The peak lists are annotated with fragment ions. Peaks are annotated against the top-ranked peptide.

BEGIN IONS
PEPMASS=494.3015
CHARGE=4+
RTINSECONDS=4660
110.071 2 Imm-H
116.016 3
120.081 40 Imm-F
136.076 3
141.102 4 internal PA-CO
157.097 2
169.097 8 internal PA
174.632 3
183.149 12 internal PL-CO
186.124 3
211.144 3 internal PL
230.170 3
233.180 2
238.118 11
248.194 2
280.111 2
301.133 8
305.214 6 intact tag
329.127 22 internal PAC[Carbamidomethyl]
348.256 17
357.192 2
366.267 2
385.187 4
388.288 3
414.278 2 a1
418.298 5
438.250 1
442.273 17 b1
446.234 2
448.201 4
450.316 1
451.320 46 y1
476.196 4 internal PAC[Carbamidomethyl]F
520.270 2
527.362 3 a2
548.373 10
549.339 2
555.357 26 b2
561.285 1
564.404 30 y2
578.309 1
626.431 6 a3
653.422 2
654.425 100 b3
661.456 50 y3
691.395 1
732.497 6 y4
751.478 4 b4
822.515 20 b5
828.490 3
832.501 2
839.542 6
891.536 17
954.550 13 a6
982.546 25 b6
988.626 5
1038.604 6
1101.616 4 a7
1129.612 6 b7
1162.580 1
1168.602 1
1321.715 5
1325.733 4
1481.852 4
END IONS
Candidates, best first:
#1 [TMTpro]-HIVPAC[Carbamidomethyl]FLAPLK[TMTpro] 99%
Mods: a TMTpro tag on the N-terminus, carbamidomethylation on C6 and a TMTpro tag on K12
Calculated mass: 1973.1782 Da
Mass error: -0.6 ppm
Matched intensity: 74%
Cleavages seen: 11 of 11
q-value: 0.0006
Protein match: Exportin-T (Xpot, A0A8I5ZT11)
Residues: 872-883
Protein's organism: Rattus norvegicus
Measured neutral mass: 1973.177 Da
Residues the ladder does not order: none

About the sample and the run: The analysed material came from Rattus norvegicus. Sample details: material: hippocampus; time: aged (70 weeks old at start); tmt mix: ethanol gavage and water gavage rats; fraction: 24. The enzyme used for digestion was trypsin. Acquisition was done on Q Exactive HF.